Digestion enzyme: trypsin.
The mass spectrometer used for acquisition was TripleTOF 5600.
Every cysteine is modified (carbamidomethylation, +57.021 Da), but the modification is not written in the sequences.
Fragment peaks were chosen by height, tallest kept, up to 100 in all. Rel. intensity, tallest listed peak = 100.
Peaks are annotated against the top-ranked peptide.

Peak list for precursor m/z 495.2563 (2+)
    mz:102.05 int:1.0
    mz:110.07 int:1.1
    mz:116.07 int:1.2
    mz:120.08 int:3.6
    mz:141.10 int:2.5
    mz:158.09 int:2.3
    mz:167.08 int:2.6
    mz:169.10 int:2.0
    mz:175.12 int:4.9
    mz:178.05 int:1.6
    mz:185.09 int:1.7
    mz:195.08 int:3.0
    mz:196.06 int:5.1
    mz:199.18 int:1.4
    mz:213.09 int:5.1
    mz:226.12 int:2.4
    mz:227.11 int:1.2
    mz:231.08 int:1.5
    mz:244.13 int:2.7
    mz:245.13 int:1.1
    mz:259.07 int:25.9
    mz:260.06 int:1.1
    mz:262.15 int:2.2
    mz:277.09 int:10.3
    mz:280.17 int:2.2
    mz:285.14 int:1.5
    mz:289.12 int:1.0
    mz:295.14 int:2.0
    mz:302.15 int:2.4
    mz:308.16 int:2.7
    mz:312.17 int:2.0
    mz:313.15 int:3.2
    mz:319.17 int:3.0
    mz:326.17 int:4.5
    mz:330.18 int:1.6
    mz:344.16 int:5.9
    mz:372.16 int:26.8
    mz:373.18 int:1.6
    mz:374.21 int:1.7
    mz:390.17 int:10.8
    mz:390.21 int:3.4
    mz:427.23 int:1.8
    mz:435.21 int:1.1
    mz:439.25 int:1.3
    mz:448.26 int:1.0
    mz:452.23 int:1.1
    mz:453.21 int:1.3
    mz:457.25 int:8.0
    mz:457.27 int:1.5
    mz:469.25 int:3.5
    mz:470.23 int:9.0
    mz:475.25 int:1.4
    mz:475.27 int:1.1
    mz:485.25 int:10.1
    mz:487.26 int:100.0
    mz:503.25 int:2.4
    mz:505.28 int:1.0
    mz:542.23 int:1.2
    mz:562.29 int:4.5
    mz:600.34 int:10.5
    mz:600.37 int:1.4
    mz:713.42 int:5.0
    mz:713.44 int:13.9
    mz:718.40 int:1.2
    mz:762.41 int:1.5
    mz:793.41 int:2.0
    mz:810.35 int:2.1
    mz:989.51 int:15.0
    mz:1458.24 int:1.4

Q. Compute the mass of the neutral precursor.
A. The value is 988.498 Da, the product of (m/z − 1.00728) and 2.

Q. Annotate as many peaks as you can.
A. 102.05 [a1] | 141.10 [int PA-CO] | 158.09 [y1-NH3] | 169.10 [int PA] | 175.12 [y1] | 213.09 [b2-CH4SO] | 226.12 [int PAG] | 244.13 [y5 2+] | 245.13 [y2-NH3] | 259.07 [b2-H2O] | 262.15 [y2] | 277.09 [b2] | 302.15 [y3-NH3] | 313.15 [int PAGS] | 319.17 [y3] | 326.17 [b3-CH4SO] | 372.16 [b3-H2O] | 373.18 [y4-NH3] | 374.21 [int M[+15.9949]LI] | 390.17 [b3] | 390.21 [y4] | 439.25 [b4-CH4SO] | 469.25 [y5-H2O] | 470.23 [y5-NH3] | 485.25 [b4-H2O] | 487.26 [y5] | 503.25 [b4] | 600.34 [y6] | 713.44 [y7] | 989.51 [p]

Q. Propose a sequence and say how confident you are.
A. EM[+15.9949]LIPAGSR, probability 99%

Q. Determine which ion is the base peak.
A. Assignment for m/z 487.26: y5, i.e. the last 5 residues (PAGSR), charge 1+.

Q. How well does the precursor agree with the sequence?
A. The theoretical m/z is 495.2579, which gives an error of -3.1 ppm.